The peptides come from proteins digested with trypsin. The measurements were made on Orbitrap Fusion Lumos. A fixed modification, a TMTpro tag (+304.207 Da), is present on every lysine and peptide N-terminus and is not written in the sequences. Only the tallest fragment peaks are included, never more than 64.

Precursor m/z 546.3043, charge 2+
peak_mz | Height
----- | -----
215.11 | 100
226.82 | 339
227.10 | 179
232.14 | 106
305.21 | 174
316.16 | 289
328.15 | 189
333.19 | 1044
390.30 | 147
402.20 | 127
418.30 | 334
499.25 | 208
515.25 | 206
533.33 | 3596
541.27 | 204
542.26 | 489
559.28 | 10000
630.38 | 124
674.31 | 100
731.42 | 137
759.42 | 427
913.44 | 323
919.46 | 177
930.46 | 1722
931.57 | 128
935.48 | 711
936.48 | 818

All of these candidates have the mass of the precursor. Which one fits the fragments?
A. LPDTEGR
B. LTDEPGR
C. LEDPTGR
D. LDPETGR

Candidate D: LDPETGR. Matched b and y ions by option: 5 for A, 3 for B, 5 for C and 8 for D.

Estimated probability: 98%
Peak assignments: 215.11 y2-NH3; 227.10 PE internal; 232.14 y2; 305.21 intact tag; 316.16 y3-NH3; 328.15 PET internal; 333.19 y3; 390.30 a1; 418.30 b1; 533.33 b2; 541.27 y5-H2O; 542.26 y5-NH3; 559.28 y5; 630.38 b3; 674.31 y6; 731.42 a4; 759.42 b4